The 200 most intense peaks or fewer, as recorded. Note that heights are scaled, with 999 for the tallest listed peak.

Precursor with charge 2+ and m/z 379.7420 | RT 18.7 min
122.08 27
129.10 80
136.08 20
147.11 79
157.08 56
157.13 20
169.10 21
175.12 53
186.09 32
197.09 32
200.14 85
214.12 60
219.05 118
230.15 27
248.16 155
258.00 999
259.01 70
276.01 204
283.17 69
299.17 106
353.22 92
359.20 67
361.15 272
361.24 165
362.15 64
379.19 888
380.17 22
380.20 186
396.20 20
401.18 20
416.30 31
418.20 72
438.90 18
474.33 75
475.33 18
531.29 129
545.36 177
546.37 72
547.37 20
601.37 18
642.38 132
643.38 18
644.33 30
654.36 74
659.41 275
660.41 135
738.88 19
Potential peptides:
- VNAILTK	confident, 99%
PTMs: none | Precursor mass error: -0.5 ppm | Bond coverage: 6 of 6 | Protein: V-type proton ATPase subunit a (SS50377_16760, V6LGS4) | Position in protein: 263-269 | Neutral mass: 757.469 Da | Stretches of unproven order: none
Annotated peaks: 147.11 -> y1, 248.16 -> y2, 361.24 -> y3, 474.33 -> y4, 545.36 -> y5, 659.41 -> y6, 214.12 -> b2, 129.10 -> y1-18, 230.15 -> y2-18, 642.38 -> y6-17, 197.09 -> b2-17, 299.17 -> NAI internal, 475.33 -> y4 isotope, 546.37 -> y5 isotope, 547.37 -> y5 2nd isotope, 643.38 -> y6-17 isotope, 660.41 -> y6 isotope

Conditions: Sample origin: Spironucleus salmonicida. Proteins were cut into peptides with trypsin. The instrument used was Orbitrap Fusion Lumos.